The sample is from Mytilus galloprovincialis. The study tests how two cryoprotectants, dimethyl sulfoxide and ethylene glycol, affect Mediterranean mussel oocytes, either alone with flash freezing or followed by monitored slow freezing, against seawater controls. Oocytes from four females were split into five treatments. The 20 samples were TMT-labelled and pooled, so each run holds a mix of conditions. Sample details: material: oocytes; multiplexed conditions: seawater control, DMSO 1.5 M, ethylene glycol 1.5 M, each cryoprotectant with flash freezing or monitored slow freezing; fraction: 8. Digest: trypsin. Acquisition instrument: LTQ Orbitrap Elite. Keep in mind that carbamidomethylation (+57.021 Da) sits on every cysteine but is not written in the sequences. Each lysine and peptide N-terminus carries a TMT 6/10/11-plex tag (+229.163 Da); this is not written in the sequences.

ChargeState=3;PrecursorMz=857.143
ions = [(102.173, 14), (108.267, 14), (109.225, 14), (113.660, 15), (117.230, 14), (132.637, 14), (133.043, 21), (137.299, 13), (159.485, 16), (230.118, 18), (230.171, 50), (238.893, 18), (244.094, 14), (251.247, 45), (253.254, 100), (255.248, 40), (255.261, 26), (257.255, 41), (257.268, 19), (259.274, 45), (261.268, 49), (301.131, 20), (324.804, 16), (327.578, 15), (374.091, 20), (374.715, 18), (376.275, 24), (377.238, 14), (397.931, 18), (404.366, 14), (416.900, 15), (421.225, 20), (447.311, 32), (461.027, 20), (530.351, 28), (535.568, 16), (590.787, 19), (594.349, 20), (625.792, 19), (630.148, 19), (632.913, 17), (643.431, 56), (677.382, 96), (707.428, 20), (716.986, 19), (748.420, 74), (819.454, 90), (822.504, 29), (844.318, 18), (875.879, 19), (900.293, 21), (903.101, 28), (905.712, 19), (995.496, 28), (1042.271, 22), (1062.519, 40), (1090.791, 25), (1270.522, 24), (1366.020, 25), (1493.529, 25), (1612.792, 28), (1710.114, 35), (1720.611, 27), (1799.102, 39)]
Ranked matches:
1) FATQAACTILTVDQIIM[Oxidation]AK (90%)
Modifications: oxidation on M17
Elemental formula: C108[13C]8H195N25[15N]2O33S2
Calculated monoisotopic mass: 2568.4061 Da
Explained intensity: 32%
Backbone bonds with an ion: 8 of 18
Protein match: T-complex protein 1 subunit theta (MGAL_10B079740, A0A8B6CDY5)
Taxon: Mytilus galloprovincialis
Precursor neutral mass: 2568.407 Da
What each peak is: 133.04 -> C(cam) immonium, 230.17 -> tag ion, 376.28 -> y1, 377.24 -> b1, 447.31 -> y2, 530.35 -> y3-CH4SO, 594.35 -> y3, 643.43 -> y4-CH4SO, 677.38 -> b4, 707.43 -> y4, 748.42 -> b5, 819.45 -> b6, 1062.52 -> b8-H2O